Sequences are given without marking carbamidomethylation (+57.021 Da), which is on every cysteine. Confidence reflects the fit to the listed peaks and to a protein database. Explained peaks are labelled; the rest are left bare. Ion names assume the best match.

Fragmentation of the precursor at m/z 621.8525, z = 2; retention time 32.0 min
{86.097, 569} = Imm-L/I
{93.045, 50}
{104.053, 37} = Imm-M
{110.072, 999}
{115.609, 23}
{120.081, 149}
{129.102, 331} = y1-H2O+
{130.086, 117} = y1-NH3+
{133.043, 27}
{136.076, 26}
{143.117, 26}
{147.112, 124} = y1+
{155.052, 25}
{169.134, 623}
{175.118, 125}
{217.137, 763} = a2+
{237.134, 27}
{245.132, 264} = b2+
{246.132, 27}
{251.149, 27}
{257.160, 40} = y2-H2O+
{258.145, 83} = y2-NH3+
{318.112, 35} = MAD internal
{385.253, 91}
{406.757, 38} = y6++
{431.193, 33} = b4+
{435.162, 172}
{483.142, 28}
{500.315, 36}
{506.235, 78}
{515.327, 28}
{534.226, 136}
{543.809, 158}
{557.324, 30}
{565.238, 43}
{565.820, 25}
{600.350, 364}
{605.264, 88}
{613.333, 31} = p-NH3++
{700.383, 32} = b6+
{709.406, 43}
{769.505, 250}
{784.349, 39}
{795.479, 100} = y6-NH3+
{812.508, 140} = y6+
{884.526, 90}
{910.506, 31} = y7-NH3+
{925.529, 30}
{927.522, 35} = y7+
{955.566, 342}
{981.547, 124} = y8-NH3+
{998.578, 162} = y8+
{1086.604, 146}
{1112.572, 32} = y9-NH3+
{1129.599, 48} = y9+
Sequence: IMADLRPK[Carbamyl]QK (fair, 75%)
Measured neutral mass: 1241.690 Da

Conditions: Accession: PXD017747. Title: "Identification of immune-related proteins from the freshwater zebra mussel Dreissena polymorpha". The sample originates from Dreissena polymorpha. The digesting enzyme was trypsin. Spectra were acquired on Q Exactive HF.